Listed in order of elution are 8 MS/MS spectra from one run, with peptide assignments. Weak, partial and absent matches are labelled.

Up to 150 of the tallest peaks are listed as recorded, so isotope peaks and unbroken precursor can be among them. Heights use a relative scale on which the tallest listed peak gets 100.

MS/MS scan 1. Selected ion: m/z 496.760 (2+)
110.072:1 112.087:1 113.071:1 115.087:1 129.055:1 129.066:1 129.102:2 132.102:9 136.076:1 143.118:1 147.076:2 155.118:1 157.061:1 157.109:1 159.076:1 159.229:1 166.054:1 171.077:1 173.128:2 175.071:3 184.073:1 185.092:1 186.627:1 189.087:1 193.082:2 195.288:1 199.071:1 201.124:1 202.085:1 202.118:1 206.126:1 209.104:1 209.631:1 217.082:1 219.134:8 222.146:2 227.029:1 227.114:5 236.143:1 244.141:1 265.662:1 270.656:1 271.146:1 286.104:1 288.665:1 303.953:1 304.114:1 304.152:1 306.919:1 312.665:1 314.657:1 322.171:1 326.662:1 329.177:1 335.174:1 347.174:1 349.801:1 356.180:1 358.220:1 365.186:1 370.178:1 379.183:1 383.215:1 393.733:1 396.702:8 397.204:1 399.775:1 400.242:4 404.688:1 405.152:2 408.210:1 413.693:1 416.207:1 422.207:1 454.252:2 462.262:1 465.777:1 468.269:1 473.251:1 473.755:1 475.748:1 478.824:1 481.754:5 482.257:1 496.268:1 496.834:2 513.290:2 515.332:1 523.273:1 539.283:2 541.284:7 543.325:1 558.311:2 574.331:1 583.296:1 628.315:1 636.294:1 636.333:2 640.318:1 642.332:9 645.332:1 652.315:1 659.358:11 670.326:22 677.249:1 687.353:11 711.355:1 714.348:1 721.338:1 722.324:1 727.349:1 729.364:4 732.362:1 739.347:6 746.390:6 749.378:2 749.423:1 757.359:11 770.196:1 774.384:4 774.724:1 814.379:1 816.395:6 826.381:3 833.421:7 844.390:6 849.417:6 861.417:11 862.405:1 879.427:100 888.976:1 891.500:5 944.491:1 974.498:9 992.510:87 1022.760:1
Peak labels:
parent 992.510
b6-NH3 670.326
b7-NH3 757.359
a6 659.358
b8 861.417
b6 687.353
y1 132.102
y2 219.134
a8 833.421
b5-NH3 541.284
b8-NH3 844.390
a7 746.390
b2-NH3 227.114
b3 400.242
b7 774.384
b5 558.311
b4-NH3 454.252
y7 749.378
b3-NH3 383.215
b2 244.141
b7-NH3++ 379.183
internal SES-H2O 286.104
b5-NH3++ 271.146
y2-H2O 201.124
b8-H2O++ 422.207
internal SES 304.114
immonium R-NH3 112.087
b6-H2O++ 335.174
b5-H2O++ 270.656
b4++ 236.143
Likeliest peptide: SRRASESSL (95%)
Formula: C38H69N15O16 | Explained intensity: 48% | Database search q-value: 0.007 | Residues the ladder does not order: S1-R2

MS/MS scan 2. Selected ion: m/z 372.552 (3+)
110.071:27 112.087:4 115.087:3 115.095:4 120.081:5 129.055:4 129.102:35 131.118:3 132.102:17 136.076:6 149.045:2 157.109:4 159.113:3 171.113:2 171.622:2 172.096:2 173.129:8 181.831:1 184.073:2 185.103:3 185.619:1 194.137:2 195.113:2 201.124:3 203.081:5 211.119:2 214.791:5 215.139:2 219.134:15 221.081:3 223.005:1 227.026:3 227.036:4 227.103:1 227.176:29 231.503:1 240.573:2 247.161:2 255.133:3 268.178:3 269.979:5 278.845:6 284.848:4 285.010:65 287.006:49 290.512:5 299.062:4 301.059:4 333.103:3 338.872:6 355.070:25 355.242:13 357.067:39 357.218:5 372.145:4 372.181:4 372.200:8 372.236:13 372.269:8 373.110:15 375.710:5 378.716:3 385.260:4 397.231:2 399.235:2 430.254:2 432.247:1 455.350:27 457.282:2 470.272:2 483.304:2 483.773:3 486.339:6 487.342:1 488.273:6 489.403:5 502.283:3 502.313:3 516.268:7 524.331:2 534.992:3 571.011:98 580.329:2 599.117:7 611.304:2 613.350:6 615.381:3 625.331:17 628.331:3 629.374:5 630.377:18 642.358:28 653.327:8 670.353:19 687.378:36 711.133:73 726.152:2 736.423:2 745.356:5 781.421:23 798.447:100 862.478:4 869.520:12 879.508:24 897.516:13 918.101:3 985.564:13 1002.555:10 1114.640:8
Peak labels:
b6 798.447
a5 642.358
immonium H 110.071
b7-H2O 879.508
b6-NH3 781.421
b5 670.353
y1 132.102
y2 219.134
b7 897.516
a7 869.520
b5-NH3 653.327
b4-NH3 516.268
immonium Y 136.076
b2++ 157.109
immonium R-NH3 112.087
y2-H2O 201.124
b8-H2O++ 483.773
y4-NH3++ 215.139
b3++ 185.619
Likeliest peptide: RRGYHKVSL (98%)
Formula: C49H82N18O12 | Explained intensity: 28% | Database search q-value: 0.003 | Residues the ladder does not order: Y4-H5

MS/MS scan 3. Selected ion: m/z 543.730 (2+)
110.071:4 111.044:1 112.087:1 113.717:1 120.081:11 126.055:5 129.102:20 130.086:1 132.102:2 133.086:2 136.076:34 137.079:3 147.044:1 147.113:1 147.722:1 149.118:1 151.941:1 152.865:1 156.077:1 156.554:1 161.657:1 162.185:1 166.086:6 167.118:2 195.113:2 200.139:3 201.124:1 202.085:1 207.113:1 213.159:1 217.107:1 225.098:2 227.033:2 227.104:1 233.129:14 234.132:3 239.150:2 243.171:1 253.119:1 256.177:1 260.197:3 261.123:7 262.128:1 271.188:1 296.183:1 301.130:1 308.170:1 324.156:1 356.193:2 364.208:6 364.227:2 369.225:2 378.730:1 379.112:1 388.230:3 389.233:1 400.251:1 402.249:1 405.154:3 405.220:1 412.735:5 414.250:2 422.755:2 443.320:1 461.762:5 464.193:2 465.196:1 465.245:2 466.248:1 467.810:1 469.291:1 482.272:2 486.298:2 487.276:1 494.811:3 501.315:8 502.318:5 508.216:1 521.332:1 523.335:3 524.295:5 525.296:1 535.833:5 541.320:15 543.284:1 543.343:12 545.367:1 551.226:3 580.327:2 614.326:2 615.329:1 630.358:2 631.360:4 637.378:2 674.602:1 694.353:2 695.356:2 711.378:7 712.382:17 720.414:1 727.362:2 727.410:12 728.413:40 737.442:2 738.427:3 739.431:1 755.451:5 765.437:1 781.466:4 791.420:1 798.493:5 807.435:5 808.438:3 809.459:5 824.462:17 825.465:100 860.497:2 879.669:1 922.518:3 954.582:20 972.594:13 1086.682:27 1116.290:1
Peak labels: no ion series assigned
Likeliest peptide: unknown

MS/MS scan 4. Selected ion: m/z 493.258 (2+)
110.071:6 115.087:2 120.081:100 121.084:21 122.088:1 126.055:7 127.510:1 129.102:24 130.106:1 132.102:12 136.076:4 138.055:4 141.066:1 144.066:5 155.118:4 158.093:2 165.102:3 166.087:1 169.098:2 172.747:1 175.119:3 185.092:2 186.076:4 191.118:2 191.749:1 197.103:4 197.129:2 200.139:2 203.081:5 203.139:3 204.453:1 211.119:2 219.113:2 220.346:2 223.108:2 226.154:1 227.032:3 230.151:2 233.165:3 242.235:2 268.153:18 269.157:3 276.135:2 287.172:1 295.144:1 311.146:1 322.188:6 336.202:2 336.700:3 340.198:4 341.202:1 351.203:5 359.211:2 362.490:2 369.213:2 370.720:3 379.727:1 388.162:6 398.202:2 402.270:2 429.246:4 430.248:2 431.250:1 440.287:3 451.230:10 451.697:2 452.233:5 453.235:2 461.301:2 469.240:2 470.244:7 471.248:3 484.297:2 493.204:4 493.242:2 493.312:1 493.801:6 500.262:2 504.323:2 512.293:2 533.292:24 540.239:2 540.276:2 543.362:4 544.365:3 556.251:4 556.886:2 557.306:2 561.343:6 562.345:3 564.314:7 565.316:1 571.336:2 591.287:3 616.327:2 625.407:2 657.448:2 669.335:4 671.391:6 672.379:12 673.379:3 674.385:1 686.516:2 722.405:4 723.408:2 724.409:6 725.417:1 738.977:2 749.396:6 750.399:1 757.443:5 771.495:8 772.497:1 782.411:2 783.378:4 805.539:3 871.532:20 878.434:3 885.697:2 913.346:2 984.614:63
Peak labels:
y1 132.102
b3 388.162
immonium H 110.071
b6 669.335
b7 783.378
b5 556.251
immonium Y 136.076
y2 203.139
a2 223.108
Likeliest peptide: SYHPALNAI (60%); alternatively anything else (40%)

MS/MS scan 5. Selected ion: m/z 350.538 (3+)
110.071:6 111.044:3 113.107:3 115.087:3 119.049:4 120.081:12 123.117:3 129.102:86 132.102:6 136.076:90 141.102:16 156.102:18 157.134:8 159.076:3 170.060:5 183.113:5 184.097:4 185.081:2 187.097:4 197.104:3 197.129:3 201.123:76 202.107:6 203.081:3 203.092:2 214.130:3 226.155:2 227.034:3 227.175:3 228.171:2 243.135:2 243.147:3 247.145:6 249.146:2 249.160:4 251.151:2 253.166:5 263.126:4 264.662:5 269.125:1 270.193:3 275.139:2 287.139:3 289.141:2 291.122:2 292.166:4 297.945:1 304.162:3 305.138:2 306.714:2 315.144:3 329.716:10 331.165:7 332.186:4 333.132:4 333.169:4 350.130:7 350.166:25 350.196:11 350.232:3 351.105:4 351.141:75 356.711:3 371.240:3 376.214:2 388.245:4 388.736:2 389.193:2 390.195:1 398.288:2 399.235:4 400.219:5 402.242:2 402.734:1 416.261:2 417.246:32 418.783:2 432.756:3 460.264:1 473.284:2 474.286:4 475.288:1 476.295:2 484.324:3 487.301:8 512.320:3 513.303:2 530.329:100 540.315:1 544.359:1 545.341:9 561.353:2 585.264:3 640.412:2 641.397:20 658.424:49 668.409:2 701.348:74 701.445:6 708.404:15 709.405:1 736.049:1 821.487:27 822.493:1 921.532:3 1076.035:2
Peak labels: no ion series assigned
Likeliest peptide: no confident match

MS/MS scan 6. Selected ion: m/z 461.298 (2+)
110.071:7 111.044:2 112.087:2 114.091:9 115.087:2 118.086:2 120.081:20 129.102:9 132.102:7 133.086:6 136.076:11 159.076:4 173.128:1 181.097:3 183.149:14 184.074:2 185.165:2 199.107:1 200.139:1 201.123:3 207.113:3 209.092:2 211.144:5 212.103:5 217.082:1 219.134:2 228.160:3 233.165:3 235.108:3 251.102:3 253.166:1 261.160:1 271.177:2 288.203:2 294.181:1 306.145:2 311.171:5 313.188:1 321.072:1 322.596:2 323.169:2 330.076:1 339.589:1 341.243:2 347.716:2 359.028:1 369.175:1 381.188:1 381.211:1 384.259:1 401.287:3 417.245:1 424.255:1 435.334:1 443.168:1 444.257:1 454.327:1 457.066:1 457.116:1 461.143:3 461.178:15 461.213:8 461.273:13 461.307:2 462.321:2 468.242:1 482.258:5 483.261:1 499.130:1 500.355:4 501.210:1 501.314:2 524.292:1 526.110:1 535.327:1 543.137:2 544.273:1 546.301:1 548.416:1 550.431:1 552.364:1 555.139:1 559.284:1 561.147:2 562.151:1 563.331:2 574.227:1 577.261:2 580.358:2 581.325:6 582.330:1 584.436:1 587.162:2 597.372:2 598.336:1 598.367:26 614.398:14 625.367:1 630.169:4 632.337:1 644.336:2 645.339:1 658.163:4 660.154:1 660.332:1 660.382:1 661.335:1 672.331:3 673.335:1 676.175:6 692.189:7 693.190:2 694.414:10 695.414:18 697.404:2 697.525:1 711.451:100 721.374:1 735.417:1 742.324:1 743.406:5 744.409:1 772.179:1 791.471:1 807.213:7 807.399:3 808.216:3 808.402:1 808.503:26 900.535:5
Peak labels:
y6 711.451
y5 598.367
y7 808.503
a2 183.149
b2 211.144
internal PN 212.103
immonium R-NH3 112.087
y6-NH3++ 347.716
y1 118.086
y4 501.314
y7-NH3 791.471
b5 535.327
Likeliest peptide: LPLPNLRV (95%)
Formula: C43H76N12O10 | Explained intensity: 35% | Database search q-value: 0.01 | Residues the ladder does not order: L6-R7

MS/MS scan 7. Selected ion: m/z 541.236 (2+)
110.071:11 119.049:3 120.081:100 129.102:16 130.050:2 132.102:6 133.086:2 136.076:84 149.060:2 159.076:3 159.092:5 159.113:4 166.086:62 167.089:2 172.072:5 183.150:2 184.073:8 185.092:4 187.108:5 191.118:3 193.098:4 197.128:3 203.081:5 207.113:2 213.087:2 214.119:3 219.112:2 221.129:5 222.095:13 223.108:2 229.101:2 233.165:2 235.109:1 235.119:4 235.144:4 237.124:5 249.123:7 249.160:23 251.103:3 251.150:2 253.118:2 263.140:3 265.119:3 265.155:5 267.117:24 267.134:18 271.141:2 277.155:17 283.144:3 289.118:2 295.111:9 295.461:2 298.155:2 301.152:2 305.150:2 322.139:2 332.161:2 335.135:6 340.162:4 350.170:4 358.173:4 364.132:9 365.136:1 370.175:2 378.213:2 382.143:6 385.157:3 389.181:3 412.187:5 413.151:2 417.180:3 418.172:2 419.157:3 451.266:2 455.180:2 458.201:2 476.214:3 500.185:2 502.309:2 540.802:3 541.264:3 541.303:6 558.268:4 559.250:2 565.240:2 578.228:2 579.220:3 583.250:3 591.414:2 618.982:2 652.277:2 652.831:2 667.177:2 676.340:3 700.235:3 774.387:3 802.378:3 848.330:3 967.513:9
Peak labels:
immonium F 120.081
immonium Y 136.076
y1 166.086
a2 267.117
y2 267.134
b3-H2O 364.132
b2 295.111
y2-H2O 249.123
internal NGY 335.135
b3 382.143
internal YT-CO 237.124
internal NG 172.072
internal SV 187.108
y3-H2O 412.187
internal SV-CO 159.113
internal YSV 350.170
internal SVNG 358.173
internal YS 251.103
internal YT 265.119
internal VN 214.119
y5-H2O 583.250
b5-NH3 578.228
internal YS-CO 223.108
internal GYT 322.139
internal YSV-H2O 332.161
y1 M+1 167.089
b6 652.277
internal VNG 271.141
internal SVN 301.152
b3-H2O M+1 365.136
Likeliest peptide: MYSVNGYTF (85%); alternatively anything else (15%)
Formula: C50H68N10O15S | Explained intensity: 59% | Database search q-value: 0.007 | Residues the ladder does not order: M1-Y2, V4-G6

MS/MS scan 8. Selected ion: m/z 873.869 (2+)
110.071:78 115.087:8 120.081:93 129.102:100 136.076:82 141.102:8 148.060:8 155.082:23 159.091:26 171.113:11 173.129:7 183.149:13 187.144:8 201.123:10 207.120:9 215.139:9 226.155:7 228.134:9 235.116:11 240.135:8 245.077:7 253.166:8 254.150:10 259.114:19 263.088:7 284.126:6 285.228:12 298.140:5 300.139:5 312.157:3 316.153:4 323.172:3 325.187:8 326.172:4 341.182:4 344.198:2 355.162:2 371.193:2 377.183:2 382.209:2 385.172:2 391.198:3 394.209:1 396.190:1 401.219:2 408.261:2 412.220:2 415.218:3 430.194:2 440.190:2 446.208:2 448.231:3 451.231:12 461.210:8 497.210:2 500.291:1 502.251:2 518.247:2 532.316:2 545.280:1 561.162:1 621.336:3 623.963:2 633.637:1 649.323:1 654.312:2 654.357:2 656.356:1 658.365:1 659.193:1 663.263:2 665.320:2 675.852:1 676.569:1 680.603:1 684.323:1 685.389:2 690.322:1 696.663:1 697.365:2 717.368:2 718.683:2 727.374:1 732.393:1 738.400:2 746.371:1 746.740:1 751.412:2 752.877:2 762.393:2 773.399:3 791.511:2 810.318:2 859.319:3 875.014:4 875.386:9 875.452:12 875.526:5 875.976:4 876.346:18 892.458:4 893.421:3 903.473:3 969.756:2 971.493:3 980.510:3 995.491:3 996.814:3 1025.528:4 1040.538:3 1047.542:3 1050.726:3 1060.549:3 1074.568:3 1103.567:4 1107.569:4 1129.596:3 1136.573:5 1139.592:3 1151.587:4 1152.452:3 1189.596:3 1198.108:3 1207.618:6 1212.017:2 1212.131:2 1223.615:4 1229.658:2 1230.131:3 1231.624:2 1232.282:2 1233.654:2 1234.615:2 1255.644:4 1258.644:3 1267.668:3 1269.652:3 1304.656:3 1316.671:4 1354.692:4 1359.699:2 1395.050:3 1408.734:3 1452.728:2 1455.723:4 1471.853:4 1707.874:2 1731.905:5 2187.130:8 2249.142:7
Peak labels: no ion series assigned
Likeliest peptide: not identified

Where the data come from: The material is from Homo sapiens. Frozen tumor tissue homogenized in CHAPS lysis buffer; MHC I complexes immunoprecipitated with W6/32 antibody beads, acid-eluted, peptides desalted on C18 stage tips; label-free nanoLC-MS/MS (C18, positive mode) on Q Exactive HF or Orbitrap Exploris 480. No digest: the peptides were measured without adding a protease.